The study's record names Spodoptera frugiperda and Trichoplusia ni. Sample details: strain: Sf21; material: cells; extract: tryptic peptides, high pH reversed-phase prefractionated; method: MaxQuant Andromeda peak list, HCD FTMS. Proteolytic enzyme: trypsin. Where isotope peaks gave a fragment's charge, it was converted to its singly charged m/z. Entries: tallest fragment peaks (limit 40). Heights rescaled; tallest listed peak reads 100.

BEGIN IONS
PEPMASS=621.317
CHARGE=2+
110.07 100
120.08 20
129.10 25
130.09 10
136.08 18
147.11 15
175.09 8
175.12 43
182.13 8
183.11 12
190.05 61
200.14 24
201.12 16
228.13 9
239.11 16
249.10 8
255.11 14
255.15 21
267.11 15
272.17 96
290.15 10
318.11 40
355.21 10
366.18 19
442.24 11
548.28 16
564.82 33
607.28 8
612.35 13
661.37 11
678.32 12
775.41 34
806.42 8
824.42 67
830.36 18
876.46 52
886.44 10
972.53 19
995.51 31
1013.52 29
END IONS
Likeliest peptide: VEHTNIFEPR
Posterior probability: 99%
Other candidates: none found
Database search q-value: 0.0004
Fragment ions: 110.07 -> immonium H, 120.08 -> immonium F, 175.12 -> y1, 200.14 -> internal NI-CO, 201.12 -> a2, 228.13 -> internal NI, 239.11 -> internal HT, 249.10 -> internal EH-H2O, 255.15 -> y2-NH3, 267.11 -> internal EH, 272.17 -> y2, 366.18 -> b3, 548.28 -> y4, 661.37 -> y5, 775.41 -> y6, 876.46 -> y7, 995.51 -> y8-H2O, 1013.52 -> y8